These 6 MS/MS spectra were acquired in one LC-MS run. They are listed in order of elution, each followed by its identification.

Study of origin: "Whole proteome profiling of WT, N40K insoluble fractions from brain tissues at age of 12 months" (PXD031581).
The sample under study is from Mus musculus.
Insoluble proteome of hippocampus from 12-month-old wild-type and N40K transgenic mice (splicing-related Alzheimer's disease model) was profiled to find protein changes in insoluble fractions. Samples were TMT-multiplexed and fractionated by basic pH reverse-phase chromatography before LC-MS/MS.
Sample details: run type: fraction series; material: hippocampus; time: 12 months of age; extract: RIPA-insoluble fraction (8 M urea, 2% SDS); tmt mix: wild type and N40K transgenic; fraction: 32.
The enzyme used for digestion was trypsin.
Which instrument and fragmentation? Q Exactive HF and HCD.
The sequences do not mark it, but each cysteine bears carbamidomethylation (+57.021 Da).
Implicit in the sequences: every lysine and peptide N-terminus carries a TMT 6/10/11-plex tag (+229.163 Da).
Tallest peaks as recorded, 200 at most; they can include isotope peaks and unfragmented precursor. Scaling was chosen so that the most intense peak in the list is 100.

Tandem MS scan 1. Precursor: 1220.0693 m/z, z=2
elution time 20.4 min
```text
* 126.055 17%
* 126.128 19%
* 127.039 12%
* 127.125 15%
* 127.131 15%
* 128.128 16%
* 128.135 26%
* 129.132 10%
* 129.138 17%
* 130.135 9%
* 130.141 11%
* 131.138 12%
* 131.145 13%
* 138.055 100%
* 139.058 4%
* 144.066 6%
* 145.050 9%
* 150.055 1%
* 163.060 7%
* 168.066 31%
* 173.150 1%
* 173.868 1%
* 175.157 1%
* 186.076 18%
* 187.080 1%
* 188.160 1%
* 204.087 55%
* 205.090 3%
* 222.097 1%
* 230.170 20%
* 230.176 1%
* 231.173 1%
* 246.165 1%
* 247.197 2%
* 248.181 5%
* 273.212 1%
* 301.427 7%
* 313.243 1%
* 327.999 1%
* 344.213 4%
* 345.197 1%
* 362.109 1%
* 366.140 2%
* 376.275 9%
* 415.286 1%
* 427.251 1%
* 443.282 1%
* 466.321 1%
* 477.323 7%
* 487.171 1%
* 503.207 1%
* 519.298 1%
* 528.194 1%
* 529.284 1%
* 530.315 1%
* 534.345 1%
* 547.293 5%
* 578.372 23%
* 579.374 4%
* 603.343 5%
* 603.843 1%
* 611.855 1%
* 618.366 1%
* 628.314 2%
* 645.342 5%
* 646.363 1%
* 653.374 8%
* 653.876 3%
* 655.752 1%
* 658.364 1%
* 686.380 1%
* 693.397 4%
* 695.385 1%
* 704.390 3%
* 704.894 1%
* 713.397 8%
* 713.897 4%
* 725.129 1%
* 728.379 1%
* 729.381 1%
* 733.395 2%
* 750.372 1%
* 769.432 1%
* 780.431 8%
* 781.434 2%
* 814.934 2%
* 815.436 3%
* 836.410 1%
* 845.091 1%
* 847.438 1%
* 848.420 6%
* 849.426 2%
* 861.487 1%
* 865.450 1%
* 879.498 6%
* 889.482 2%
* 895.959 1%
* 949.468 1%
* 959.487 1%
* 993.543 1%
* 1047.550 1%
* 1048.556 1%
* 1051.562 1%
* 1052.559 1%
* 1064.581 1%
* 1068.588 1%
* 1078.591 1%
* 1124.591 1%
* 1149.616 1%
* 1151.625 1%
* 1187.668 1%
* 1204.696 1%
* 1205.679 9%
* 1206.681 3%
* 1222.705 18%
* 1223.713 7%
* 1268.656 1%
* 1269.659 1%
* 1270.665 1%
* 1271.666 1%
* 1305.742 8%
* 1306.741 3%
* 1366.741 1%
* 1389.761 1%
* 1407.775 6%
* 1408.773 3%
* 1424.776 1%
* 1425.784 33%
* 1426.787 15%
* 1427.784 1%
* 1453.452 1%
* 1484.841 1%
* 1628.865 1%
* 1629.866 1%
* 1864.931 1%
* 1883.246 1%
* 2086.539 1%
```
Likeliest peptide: N(HexNAc2Hex5)VSDTTK
Conf.: highly likely, 90%
PTMs: an N-glycan of composition HexNAc2Hex5 on N1
Calculated monoisotopic mass: 2438.1199 Da
Matched intensity: 76%
Residues the ladder does not order: none
Assigned peaks:
y1: 376.275
y2: 477.323
y3: 578.372
y4: 693.397
y5: 780.431
y6: 879.498
b1: 344.213
b2: 443.282
b4: 645.342
b4-NH3: 628.314
b5-H2O: 728.379
HexNAc fragment: 138.055
HexNAc fragment: 144.066
HexNAc-2H2O: 168.066
HexNAc-H2O: 186.076
HexNAc: 204.087
HexHexNAc: 366.140
Y1^2: 713.397
Y2^2: 814.934
Y0: 1222.705
Y1: 1425.784
Y2: 1628.865
tag ion: 230.170
reporter: 126.128
reporter: 127.125
reporter: 127.131
reporter: 128.128
reporter: 128.135
reporter: 129.132
reporter: 129.138
reporter: 130.135
reporter: 130.141
reporter: 131.138
reporter: 131.145
HexNAc fragment+i: 139.058
HexNAc-H2O+i: 187.080
HexNAc+i: 205.090
tag ion+i: 231.173
y3+i: 579.374
Y1^2+i: 713.897
b5-H2O+i: 729.381
y5+i: 781.434
Y2^2+i: 815.436
Y0+i: 1223.713
Y1+i: 1426.787
Y1+2i: 1427.784
Y2+i: 1629.866

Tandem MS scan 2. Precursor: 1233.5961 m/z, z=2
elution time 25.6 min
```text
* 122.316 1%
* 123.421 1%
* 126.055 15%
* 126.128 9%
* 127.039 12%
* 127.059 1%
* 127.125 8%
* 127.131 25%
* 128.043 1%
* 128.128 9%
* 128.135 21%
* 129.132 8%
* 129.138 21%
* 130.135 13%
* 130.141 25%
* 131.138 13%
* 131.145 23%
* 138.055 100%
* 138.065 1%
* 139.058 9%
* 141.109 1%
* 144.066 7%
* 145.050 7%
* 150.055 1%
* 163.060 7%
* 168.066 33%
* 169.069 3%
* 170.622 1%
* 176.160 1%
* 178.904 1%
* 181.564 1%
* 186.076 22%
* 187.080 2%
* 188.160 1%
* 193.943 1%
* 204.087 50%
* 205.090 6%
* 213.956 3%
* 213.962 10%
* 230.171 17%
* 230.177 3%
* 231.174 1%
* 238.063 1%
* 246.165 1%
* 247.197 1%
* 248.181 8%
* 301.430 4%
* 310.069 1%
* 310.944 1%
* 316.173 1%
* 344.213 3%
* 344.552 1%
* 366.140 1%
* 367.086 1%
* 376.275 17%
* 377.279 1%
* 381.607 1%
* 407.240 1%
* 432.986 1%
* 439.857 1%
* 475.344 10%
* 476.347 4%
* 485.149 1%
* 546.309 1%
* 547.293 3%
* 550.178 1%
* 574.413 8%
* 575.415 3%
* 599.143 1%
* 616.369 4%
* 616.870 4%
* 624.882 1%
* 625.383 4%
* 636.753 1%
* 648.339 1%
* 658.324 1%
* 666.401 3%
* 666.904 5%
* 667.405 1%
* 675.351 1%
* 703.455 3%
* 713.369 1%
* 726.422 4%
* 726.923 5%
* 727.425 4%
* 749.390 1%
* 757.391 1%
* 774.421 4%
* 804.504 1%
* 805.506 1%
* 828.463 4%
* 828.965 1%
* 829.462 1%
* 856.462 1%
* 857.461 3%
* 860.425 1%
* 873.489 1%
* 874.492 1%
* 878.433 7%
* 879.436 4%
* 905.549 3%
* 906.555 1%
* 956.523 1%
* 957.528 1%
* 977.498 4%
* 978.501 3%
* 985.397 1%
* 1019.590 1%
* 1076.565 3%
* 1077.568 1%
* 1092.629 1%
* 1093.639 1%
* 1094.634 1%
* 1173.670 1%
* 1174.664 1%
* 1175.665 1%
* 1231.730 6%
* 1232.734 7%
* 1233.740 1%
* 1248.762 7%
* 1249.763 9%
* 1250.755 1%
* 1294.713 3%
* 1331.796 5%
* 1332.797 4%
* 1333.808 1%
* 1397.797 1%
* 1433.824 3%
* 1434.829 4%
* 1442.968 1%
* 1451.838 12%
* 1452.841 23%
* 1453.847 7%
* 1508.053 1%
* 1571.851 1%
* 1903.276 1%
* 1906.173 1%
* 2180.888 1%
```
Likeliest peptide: N(HexNAc2Hex5)TTEVVK isolated at M+1
Conf.: highly likely, 90%
PTMs: an N-glycan of composition HexNAc2Hex5 on N1
Calculated monoisotopic mass: 2464.1720 Da
Matched intensity: 74%
Residues the ladder does not order: none
Assigned peaks:
y1: 376.275
y2: 475.344
y3: 574.413
y4: 703.455
y5: 804.504
y6: 905.549
b1: 344.213
b5: 774.421
b6: 873.489
b6-NH3: 856.462
HexNAc fragment: 138.055
HexNAc fragment: 144.066
HexNAc-2H2O: 168.066
HexNAc-H2O: 186.076
HexNAc: 204.087
HexHexNAc: 366.140
Y1^2: 726.422
Y0: 1248.762
Y1: 1451.838
tag ion: 230.171
reporter: 126.128
reporter: 127.125
reporter: 127.131
reporter: 128.128
reporter: 128.135
reporter: 129.132
reporter: 129.138
reporter: 130.135
reporter: 130.141
reporter: 131.138
reporter: 131.145
HexNAc fragment+i: 139.058
HexNAc-2H2O+i: 169.069
HexNAc-H2O+i: 187.080
HexNAc+i: 205.090
tag ion+i: 231.174
y1+i: 377.279
y2+i: 476.347
y3+i: 575.415
Y1^2+i: 726.923
Y1^2+2i: 727.425
y5+i: 805.506
b6-NH3+i: 857.461
b6+i: 874.492
y6+i: 906.555
Y0+i: 1249.763
Y1+i: 1452.841
Y1+2i: 1453.847

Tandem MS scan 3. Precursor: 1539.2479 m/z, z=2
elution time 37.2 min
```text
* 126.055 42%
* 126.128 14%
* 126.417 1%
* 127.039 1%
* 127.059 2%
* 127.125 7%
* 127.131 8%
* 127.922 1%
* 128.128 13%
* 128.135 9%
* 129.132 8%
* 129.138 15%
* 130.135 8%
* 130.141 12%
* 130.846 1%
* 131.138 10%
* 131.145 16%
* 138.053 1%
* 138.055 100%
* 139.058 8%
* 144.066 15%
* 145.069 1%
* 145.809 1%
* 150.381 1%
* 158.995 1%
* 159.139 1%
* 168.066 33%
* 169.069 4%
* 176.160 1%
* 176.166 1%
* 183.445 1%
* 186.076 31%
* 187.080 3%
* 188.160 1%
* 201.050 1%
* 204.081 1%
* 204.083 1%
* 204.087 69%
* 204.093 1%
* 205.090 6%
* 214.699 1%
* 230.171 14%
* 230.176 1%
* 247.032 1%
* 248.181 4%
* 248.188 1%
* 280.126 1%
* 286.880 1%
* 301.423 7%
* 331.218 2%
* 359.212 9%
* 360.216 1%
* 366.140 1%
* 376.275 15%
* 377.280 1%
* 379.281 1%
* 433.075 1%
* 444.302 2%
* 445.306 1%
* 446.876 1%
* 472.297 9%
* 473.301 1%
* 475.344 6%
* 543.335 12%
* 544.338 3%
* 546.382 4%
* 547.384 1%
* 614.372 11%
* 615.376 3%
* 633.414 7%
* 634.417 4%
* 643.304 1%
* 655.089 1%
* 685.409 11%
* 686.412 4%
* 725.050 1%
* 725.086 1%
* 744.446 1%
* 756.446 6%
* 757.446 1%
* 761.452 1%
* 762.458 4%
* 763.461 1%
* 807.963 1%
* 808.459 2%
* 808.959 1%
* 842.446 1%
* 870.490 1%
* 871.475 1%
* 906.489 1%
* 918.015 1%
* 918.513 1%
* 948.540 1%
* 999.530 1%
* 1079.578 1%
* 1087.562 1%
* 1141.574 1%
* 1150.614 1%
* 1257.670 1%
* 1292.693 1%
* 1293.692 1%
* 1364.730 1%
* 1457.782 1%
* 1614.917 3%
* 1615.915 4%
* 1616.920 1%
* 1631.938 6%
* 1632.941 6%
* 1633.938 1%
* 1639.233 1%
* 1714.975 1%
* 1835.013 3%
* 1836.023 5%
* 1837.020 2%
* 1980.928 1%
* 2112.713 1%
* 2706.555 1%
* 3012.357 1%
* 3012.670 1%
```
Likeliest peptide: ELAAAANESAVK plus an N-glycan near 1445 Da; its composition is open, taking the precursor as the M+1 isotope peak
Conf.: highly likely, 90%
Assigned peaks:
y1: 376.275
y2: 475.344
y3: 546.382
y4: 633.414
y5: 762.458
b1: 359.212
b2: 472.297
b3: 543.335
b4: 614.372
b5: 685.409
b6: 756.446
b7: 870.490
b8: 999.530
y5-H2O: 744.446
a1: 331.218
a2: 444.302
HexNAc fragment: 138.055
HexNAc fragment: 144.066
HexNAc-2H2O: 168.066
HexNAc-H2O: 186.076
HexNAc: 204.087
HexHexNAc: 366.140
Y0: 1631.938
Y1: 1835.013
tag ion: 230.171
reporter: 126.128
reporter: 127.125
reporter: 127.131
reporter: 128.128
reporter: 128.135
reporter: 129.132
reporter: 129.138
reporter: 130.135
reporter: 130.141
reporter: 131.138
reporter: 131.145
HexNAc fragment+i: 139.058
HexNAc fragment+i: 145.069
HexNAc-2H2O+i: 169.069
HexNAc-H2O+i: 187.080
HexNAc+i: 205.090
b1+i: 360.216
y1+i: 377.280
a2+i: 445.306
b2+i: 473.301
b3+i: 544.338
y3+i: 547.384
b4+i: 615.376
y4+i: 634.417
b5+i: 686.412
b6+i: 757.446
y5+i: 763.461
Y0+i: 1632.941
Y0+2i: 1633.938
Y1+i: 1836.023
Y1+2i: 1837.020

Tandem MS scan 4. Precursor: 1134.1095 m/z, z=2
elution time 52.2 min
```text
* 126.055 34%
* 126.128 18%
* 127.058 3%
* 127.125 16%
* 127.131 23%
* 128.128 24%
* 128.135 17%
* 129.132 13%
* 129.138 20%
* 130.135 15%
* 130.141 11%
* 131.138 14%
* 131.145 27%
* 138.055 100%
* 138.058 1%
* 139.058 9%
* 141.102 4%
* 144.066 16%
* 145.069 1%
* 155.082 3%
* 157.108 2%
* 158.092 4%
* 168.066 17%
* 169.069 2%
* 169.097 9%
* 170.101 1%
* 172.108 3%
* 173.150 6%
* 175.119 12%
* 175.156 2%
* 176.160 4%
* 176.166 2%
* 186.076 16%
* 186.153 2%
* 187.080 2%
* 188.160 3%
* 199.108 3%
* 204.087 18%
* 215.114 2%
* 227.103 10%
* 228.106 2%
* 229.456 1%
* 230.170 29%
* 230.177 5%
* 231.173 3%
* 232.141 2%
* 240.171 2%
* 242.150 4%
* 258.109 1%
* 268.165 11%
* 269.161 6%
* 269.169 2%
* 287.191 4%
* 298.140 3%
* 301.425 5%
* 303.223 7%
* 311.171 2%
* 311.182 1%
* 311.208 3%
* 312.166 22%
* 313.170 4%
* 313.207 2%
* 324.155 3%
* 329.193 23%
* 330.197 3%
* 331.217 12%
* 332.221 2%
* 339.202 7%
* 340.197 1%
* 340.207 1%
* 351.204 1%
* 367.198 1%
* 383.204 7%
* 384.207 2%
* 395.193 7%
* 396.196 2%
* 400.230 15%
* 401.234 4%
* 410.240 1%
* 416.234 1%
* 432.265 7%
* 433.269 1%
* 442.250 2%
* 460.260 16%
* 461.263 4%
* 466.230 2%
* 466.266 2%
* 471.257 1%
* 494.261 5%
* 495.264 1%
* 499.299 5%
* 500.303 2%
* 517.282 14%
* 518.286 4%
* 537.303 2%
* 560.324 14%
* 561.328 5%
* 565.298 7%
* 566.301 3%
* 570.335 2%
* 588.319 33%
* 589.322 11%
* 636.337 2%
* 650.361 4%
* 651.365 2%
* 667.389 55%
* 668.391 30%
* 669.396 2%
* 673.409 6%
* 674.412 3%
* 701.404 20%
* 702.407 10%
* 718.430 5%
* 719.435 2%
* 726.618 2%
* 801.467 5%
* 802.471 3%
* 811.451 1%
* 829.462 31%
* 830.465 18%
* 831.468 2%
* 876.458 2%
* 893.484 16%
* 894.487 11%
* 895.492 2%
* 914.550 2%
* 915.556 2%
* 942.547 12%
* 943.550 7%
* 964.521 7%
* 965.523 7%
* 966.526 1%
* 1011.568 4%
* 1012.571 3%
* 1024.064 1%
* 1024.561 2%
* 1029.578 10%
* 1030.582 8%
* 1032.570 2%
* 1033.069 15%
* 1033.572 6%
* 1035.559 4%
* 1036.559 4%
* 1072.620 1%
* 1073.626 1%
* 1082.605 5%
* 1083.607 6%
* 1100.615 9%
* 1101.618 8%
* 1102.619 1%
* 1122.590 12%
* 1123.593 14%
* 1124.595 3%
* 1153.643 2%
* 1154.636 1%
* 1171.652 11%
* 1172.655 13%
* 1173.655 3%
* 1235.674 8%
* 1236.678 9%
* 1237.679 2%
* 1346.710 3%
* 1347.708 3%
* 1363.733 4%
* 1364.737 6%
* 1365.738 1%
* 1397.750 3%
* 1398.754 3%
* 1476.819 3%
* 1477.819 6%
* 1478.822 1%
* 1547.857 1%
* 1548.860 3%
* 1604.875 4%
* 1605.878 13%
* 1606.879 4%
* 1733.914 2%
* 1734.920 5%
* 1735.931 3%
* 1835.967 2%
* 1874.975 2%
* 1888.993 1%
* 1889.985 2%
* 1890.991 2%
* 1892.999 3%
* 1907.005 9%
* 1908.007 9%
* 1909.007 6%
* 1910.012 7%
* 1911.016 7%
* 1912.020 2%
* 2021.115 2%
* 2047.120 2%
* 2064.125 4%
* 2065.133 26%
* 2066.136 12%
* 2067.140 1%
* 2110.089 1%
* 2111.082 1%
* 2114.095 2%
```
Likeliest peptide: TEGALQISAAPEPAVAPGR + O-linked sugar of composition HexNAc1 (+203.079 Da) (site open)
Conf.: highly likely, 90%
Assigned peaks:
y1: 175.119
y2: 232.141
y3: 329.193
y4: 400.230
y5: 499.299
y6: 570.335
y7: 667.389
y9: 893.484
y10: 964.521
y11: 1035.559
y12: 1122.590
y13: 1235.674
y14: 1363.733
y15: 1476.819
y17: 1604.875
b1: 331.217
b2: 460.260
b3: 517.282
b4: 588.319
b5: 701.404
b6: 829.462
b7: 942.547
b8: 1029.578
b9: 1100.615
b10: 1171.652
b12: 1397.750
y1-H2O: 157.108
y1-NH3: 158.092
y2-NH3: 215.114
y3-H2O: 311.182
y3-NH3: 312.166
y4-NH3: 383.204
y7-NH3: 650.361
y9-NH3: 876.458
y14-NH3: 1346.710
b2-H2O: 442.250
b8-H2O: 1011.568
b9-H2O: 1082.605
a1: 303.223
a2: 432.265
a4: 560.324
a5: 673.409
a6: 801.467
a7: 914.550
a9: 1072.620
HexNAc fragment: 138.055
HexNAc fragment: 144.066
HexNAc-2H2O: 168.066
HexNAc-H2O: 186.076
HexNAc: 204.087
Y0: 2064.125
internal AP-CO: 141.102
internal PG: 155.082
internal AP: 169.097
internal PE-CO: 199.108
internal PE: 227.103
internal LQ: 242.150
internal EGA: 258.109
internal PAV: 268.165
internal APE: 298.140
internal PEP: 324.155
internal PAVA: 339.202
internal APEP: 395.193
internal PEPAV: 494.261
internal PEPAVA: 565.298
tag ion: 230.170
reporter: 126.128
reporter: 127.125
reporter: 127.131
reporter: 128.128
reporter: 128.135
reporter: 129.132
reporter: 129.138
reporter: 130.135
reporter: 130.141
reporter: 131.138
reporter: 131.145
HexNAc fragment+i: 139.058
HexNAc fragment+i: 145.069
HexNAc-2H2O+i: 169.069
internal AP+i: 170.101
HexNAc-H2O+i: 187.080
internal PE+i: 228.106
tag ion+i: 231.173
internal PAV+i: 269.169
y3-NH3+i: 313.170
y3+i: 330.197
b1+i: 332.221
internal PAVA+i: 340.207
y4-NH3+i: 384.207
internal APEP+i: 396.196
y4+i: 401.234
a2+i: 433.269
b2+i: 461.263
internal PEPAV+i: 495.264
y5+i: 500.303
b3+i: 518.286
a4+i: 561.328
internal PEPAVA+i: 566.301
b4+i: 589.322
y7-NH3+i: 651.365
y7+i: 668.391
y7+2i: 669.396
a5+i: 674.412
b5+i: 702.407
a6+i: 802.471
b6+i: 830.465
b6+2i: 831.468
y9+i: 894.487
y9+2i: 895.492
a7+i: 915.556
b7+i: 943.550
y10+i: 965.523
y10+2i: 966.526
b8-H2O+i: 1012.571
b8+i: 1030.582
y11+i: 1036.559
a9+i: 1073.626
b9-H2O+i: 1083.607
b9+i: 1101.618
b9+2i: 1102.619
y12+i: 1123.593
y12+2i: 1124.595
b10+i: 1172.655
b10+2i: 1173.655
y13+i: 1236.678
y13+2i: 1237.679
y14-NH3+i: 1347.708
y14+i: 1364.737
y14+2i: 1365.738
b12+i: 1398.754

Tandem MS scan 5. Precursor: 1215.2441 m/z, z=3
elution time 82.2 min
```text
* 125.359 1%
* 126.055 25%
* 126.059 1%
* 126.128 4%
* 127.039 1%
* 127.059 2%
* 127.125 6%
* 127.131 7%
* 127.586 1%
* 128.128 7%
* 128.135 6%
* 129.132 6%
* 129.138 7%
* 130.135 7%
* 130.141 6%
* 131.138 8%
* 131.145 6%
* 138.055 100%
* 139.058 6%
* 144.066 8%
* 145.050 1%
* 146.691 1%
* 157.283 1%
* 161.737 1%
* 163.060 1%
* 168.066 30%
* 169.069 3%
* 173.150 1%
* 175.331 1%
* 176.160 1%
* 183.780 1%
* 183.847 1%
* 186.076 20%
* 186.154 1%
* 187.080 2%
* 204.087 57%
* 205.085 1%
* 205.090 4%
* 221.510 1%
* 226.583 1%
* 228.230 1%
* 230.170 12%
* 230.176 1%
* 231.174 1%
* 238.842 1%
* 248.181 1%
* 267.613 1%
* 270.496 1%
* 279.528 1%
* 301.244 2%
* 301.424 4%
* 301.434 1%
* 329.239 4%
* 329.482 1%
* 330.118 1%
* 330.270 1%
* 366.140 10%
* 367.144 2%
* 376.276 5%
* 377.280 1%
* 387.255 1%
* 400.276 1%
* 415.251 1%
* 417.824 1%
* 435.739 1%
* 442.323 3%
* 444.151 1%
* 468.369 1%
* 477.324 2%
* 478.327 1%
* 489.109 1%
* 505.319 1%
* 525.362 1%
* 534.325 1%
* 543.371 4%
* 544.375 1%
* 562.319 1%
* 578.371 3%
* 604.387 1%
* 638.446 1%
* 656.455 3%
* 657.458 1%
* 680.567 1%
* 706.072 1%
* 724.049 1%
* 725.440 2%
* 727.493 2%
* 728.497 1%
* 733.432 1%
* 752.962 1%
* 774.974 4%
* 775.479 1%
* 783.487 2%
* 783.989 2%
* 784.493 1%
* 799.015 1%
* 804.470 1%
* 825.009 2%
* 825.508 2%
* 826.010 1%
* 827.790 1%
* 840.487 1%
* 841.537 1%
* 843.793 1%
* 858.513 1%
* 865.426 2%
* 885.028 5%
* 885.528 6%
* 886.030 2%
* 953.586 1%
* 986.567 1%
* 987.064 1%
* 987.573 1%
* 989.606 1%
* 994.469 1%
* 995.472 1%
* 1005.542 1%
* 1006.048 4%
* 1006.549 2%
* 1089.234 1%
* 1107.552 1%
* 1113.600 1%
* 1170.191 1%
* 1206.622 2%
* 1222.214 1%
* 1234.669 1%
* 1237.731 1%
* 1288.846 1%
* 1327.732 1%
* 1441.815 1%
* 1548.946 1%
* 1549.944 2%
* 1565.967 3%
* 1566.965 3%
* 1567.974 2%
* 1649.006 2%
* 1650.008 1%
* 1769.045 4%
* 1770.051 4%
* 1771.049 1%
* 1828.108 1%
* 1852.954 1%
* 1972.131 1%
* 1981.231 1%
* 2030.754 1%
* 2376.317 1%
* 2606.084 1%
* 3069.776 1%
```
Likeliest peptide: VLTLANFTTK carrying about 2077 Da of N-glycan of unsettled composition, taking the precursor as the M+1 isotope peak
Conf.: highly likely, 90%
Assigned peaks:
y1: 376.276
y2: 477.324
y3: 578.371
y4: 725.440
b1: 329.239
b2: 442.323
b3: 543.371
b4: 656.455
b5: 727.493
a1: 301.244
HexNAc fragment: 138.055
HexNAc fragment: 144.066
HexNAc-2H2O: 168.066
HexNAc-H2O: 186.076
HexNAc: 204.087
HexHexNAc: 366.140
Y0^2: 783.487
Y1^2: 885.028
Y0: 1565.967
Y1: 1769.045
tag ion: 230.170
reporter: 126.128
reporter: 127.125
reporter: 127.131
reporter: 128.128
reporter: 128.135
reporter: 129.132
reporter: 129.138
reporter: 130.135
reporter: 130.141
reporter: 131.138
reporter: 131.145
HexNAc fragment+i: 139.058
HexNAc-2H2O+i: 169.069
HexNAc-H2O+i: 187.080
HexNAc+i: 205.090
tag ion+i: 231.174
HexHexNAc+i: 367.144
y1+i: 377.280
y2+i: 478.327
b3+i: 544.375
b4+i: 657.458
b5+i: 728.497
Y0^2+i: 783.989
Y0^2+2i: 784.493
Y1^2+i: 885.528
Y1^2+2i: 886.030
Y0+i: 1566.965
Y0+2i: 1567.974
Y1+i: 1770.051
Y1+2i: 1771.049

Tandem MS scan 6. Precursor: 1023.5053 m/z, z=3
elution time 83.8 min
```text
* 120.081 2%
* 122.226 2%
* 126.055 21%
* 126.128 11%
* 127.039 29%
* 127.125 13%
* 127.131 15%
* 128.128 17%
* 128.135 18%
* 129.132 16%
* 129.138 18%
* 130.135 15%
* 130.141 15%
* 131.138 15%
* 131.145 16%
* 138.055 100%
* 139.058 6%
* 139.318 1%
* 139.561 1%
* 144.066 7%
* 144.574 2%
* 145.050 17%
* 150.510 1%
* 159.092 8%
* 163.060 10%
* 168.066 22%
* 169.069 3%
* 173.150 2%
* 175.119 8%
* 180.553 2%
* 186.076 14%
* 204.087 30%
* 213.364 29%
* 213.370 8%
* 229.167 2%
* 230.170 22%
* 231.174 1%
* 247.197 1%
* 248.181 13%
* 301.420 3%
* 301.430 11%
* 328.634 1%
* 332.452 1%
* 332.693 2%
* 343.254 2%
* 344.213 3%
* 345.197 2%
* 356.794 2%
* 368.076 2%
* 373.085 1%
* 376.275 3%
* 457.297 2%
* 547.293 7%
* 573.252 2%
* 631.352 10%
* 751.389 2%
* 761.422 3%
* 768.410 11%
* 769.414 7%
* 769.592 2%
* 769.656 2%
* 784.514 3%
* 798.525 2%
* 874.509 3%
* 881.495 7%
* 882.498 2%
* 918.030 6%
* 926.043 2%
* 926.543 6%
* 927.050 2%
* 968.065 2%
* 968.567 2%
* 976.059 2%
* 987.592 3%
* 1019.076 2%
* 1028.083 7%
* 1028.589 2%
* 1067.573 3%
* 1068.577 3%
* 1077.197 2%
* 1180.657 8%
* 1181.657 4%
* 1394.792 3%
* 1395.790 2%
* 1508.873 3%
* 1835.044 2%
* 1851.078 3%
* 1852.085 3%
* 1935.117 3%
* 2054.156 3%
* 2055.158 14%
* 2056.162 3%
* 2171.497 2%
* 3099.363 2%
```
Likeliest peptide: N(HexNAc2Hex5)LTILWLHSNALAR isolated at M+1
Conf.: highly likely, 90%
PTMs: an N-glycan of composition HexNAc2Hex5 on N1
Calculated monoisotopic mass: 3066.4958 Da
Matched intensity: 68%
Residues the ladder does not order: T3-I4, S9-A13
Assigned peaks:
y1: 175.119
y6: 631.352
y7: 768.410
y8: 881.495
y9: 1067.573
y10: 1180.657
y12: 1394.792
b1: 344.213
b2: 457.297
b5: 784.514
y7-NH3: 751.389
HexNAc fragment: 138.055
HexNAc fragment: 144.066
HexNAc-2H2O: 168.066
HexNAc-H2O: 186.076
HexNAc: 204.087
Y0^2: 926.043
Y0: 1851.078
Y1: 2054.156
Imm-W: 159.092
tag ion: 230.170
reporter: 126.128
reporter: 127.125
reporter: 127.131
reporter: 128.128
reporter: 128.135
reporter: 129.132
reporter: 129.138
reporter: 130.135
reporter: 130.141
reporter: 131.138
reporter: 131.145
HexNAc fragment+i: 139.058
HexNAc-2H2O+i: 169.069
tag ion+i: 231.174
y7+i: 769.414
y8+i: 882.498
Y0^2+i: 926.543
Y0^2+2i: 927.050
y9+i: 1068.577
y10+i: 1181.657
y12+i: 1395.790
Y0+i: 1852.085
Y1+i: 2055.158
Y1+2i: 2056.162